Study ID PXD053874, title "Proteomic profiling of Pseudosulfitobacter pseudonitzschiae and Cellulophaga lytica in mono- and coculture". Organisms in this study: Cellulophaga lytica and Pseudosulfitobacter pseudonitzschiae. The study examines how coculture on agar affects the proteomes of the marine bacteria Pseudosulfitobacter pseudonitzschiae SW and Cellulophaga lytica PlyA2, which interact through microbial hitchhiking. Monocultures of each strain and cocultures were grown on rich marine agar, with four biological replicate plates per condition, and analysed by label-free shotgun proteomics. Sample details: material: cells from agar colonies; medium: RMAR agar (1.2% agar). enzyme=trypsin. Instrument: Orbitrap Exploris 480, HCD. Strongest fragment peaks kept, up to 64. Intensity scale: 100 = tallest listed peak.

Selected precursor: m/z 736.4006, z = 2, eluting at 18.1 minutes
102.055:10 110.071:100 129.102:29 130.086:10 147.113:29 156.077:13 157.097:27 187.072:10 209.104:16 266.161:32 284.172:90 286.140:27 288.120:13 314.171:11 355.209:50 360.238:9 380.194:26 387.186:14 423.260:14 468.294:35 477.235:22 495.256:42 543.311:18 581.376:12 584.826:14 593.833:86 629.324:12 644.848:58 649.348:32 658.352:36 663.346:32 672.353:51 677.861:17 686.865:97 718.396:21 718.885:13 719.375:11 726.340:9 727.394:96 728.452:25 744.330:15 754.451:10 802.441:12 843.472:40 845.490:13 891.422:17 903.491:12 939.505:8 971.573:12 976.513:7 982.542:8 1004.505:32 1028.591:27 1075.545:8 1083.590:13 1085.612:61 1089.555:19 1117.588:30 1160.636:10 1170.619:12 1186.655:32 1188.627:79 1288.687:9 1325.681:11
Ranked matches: {"VGETGGKDFILAHK": 0.99}
Mods: none; Elemental formula: C66H106N18O20; Calculated mass: 1470.7831 Da; Precursor error: +2.4 ppm; Explained intensity: 76%; Cleavages seen: 13 of 13; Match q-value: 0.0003; Source protein: L-glutamate gamma-semialdehyde dehydrogenase (Celly_0635, F0RB68); Species: Cellulophaga lytica; Cleavage: one end was not made by the enzyme; Order not fixed by the main ion series: none
Peak annotations:
102.055 10 imm E
110.071 100 imm H
129.102 29 a2
130.086 10 y1-NH3
147.113 29 y1
156.077 13 n/a
157.097 27 b2
187.072 10 internal-GE
209.104 16 internal-AH
266.161 32 y2-H2O
284.172 90 y2
286.140 27 b3
288.120 13 internal-GET
314.171 11 n/a
355.209 50 y3
360.238 9 n/a
380.194 26 n/a
387.186 14 b4
423.260 14 n/a
468.294 35 y4
477.235 22 n/a
495.256 42 n/a
543.311 18 y10²⁺
581.376 12 y5
584.826 14 y11-H2O²⁺
593.833 86 y11²⁺
629.324 12 b7
644.848 58 n/a
649.348 32 y12-H2O²⁺
658.352 36 y12²⁺
663.346 32 b13²⁺
672.353 51 n/a
677.861 17 y13-H2O²⁺
686.865 97 y13²⁺
718.396 21 n/a
718.885 13 n/a
719.375 11 n/a
726.340 9 b8-H2O
727.394 96 parent-H2O²⁺
728.452 25 y6
744.330 15 n/a
754.451 10 n/a
802.441 12 n/a
843.472 40 y7
845.490 13 n/a
891.422 17 b9
903.491 12 n/a
939.505 8 n/a
971.573 12 y8
976.513 7 a10
982.542 8 n/a
1004.505 32 b10
1028.591 27 y9
1075.545 8 n/a
1083.590 13 n/a
1085.612 61 y10
1089.555 19 n/a
1117.588 30 b11
1160.636 10 a12
1170.619 12 b12-H2O
1186.655 32 y11
1188.627 79 b12
1288.687 9 n/a
1325.681 11 b13